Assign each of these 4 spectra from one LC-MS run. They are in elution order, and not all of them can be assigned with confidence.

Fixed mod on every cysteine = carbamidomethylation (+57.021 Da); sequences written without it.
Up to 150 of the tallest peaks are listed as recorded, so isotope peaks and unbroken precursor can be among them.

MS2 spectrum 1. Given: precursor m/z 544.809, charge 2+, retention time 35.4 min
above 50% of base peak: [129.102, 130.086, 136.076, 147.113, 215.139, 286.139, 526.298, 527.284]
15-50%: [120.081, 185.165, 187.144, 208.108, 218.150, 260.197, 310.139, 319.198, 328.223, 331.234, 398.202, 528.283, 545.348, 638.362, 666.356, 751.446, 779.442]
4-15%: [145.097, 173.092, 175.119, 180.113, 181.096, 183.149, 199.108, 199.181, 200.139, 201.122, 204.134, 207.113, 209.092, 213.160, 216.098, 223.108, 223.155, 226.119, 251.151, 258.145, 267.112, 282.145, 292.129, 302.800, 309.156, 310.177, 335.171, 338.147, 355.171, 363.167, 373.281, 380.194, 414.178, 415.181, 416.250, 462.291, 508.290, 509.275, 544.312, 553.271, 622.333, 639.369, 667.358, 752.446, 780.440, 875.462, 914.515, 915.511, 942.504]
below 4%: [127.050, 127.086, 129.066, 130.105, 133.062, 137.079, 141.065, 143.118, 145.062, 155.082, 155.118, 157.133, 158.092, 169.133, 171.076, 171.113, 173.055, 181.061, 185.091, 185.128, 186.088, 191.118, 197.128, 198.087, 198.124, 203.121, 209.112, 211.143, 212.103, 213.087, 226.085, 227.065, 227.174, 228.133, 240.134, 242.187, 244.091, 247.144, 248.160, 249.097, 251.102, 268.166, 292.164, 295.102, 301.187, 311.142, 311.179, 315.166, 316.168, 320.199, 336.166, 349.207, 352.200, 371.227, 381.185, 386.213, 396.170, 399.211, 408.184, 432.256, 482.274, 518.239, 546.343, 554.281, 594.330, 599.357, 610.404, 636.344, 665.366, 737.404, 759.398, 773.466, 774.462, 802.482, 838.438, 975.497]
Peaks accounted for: none made
Call: no reliable match

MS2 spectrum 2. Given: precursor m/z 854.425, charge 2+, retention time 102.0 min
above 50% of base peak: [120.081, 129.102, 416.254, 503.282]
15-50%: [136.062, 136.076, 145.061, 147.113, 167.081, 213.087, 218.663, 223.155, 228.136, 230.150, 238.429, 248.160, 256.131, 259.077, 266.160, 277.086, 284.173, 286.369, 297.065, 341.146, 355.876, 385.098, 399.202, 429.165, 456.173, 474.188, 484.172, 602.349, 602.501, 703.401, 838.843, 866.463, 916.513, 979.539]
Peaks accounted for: 129.10 = y1-H2O; 136.08 = immonium Y; 147.11 = y1; 230.15 = y2-H2O; 248.16 = y2; 256.13 = int SPA; 385.10 = b4-H2O; 416.25 = y4; 484.17 = b5-H2O; 503.28 = y5; 602.35 = y6; 703.40 = y7; 866.46 = y8; 979.54 = y9
Call: DDN(deam)GVVQLYTVSPATK
Assignment confidence: 85%
Other contenders: other, probability 15%
Chemical formula: C74H118N18O28

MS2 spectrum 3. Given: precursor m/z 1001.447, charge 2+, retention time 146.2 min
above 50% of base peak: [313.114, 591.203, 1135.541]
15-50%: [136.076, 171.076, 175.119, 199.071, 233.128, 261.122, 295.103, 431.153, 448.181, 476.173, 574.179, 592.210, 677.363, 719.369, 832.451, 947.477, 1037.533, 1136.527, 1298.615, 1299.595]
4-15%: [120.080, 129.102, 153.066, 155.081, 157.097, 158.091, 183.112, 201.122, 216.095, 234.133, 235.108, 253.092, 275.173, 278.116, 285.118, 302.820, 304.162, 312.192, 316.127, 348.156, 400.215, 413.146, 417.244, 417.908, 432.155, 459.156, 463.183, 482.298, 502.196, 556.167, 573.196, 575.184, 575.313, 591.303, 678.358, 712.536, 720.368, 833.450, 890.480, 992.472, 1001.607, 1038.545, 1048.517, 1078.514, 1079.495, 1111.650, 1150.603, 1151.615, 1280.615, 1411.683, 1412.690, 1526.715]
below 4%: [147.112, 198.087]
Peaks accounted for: 136.08 = immonium Y; 158.09 = y1-NH3; 171.08 = a2; 175.12 = y1; 199.07 = b2; 285.12 = a3; 295.10 = b3-H2O; 304.16 = y2; 313.11 = b3; 400.22 = y3-NH3; 417.24 = y3; 448.18 = a4; 459.16 = b4-NH3; 476.17 = b4; 573.20 = b5-H2O; 574.18 = b5-NH3; 575.18 = b5-NH3 isotope; 575.31 = y5; 591.20 = b5; 592.21 = b5 isotope; 719.37 = y7; 720.37 = y7 isotope; 832.45 = y8; 833.45 = y8 isotope; 947.48 = y9; 1078.51 = y10; 1135.54 = y11; 1298.62 = y12; 1411.68 = y13; 1412.69 = y13 isotope; 1526.72 = y14
Call: (+26)-DGNYDIYGMDIGSSAIER
Assignment confidence: 85%
Other contenders: other, probability 15%
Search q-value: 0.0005

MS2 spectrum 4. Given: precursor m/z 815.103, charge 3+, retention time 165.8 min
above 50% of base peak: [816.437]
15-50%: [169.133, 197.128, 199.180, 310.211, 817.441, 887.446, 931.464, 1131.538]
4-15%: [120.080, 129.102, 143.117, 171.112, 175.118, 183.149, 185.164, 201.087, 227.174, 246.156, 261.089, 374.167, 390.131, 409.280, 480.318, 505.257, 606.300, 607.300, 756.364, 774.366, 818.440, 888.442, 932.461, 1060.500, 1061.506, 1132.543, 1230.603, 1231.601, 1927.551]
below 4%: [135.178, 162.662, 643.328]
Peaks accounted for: 143.12 = int GI-CO; 171.11 = int GI; 175.12 = y1; 199.18 = a2; 201.09 = int AE; 227.17 = b2; 246.16 = y2; 261.09 = int ME; 390.13 = int MEE; 505.26 = y4; 606.30 = y5; 607.30 = y5 isotope; 756.36 = b7-H2O; 774.37 = b7; 887.45 = b8; 888.44 = b8 isotope; 931.46 = y8; 932.46 = y8 isotope; 1060.50 = y9; 1061.51 = y9 isotope; 1131.54 = y10; 1132.54 = y10 isotope; 1230.60 = y11; 1231.60 = y11 isotope
Call: LLMEETGIP(ox)VIVAEDPLTCVAR picked at isotope +1
Assignment confidence: 85%
Other contenders: other, probability 15%
Chemical formula: C106H180N26O35S2

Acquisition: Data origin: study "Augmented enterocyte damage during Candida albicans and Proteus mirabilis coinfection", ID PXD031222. Organisms in this study: Candida albicans and Proteus mirabilis HI4320. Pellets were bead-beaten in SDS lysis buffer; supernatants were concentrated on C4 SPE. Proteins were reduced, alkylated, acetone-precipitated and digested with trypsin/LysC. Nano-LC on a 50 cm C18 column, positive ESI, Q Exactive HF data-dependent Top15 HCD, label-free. Recorded for this sample: strain: HI4320; medium: KBM cell culture medium; treatment: none (unconditioned medium); time: 5 h. The proteins were cleaved with trypsin. The measurements were made on Q Exactive HF.